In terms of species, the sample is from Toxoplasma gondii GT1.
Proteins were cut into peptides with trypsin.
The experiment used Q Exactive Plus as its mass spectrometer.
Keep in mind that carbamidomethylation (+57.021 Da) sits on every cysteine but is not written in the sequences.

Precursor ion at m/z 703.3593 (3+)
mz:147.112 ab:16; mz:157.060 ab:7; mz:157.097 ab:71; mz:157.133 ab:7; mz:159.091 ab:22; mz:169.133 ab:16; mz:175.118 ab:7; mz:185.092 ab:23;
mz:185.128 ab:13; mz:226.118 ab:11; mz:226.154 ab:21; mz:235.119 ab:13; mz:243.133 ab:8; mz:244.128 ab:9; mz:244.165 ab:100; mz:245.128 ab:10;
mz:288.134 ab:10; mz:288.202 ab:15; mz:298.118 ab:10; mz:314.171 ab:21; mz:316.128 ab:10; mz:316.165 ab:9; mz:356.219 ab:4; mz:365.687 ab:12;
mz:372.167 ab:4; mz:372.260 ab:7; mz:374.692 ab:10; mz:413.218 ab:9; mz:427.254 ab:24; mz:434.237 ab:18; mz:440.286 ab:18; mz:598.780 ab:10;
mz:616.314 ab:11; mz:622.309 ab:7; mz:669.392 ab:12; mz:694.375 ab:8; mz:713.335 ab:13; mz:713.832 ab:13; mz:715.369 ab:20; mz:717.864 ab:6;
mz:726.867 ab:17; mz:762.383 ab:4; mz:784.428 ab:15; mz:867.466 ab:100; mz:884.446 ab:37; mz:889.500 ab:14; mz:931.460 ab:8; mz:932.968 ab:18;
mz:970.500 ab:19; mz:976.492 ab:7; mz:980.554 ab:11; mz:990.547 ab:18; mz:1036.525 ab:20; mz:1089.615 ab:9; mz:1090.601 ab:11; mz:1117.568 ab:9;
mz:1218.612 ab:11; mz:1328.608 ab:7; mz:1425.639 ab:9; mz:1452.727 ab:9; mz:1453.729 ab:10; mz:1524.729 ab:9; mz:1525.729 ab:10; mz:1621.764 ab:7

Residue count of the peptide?
The peptide is 19 residues long.

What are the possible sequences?
GVSPPFAPHTFWDTQPVPK
Conf.: 0.99

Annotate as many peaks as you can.
147.112 -> y_1; 244.165 -> y_2; 440.286 -> y_4; 669.392 -> y_6; 784.428 -> y_7; 970.500 -> y_8; 1117.568 -> y_9; 1218.612 -> y_10; 1452.727 -> y_12; 726.867 -> y_12++; 762.383 -> y_13++; 884.446 -> y_15++; 976.492 -> y_17++; 157.097 -> b_2; 244.128 -> b_3; 226.154 -> y_2-H2O; 717.864 -> y_12-H2O++; 226.118 -> b_3-H2O; 185.092 -> int SP; 235.119 -> int PH; 245.128 -> int PF; 316.165 -> int PFA; 413.218 -> int PPFA; 159.091 -> W immonium; 1453.729 -> y_12 13C

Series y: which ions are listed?
y1, y2, y4, y6, y7, y8, y9, y10, y12, y13, y15 and y17.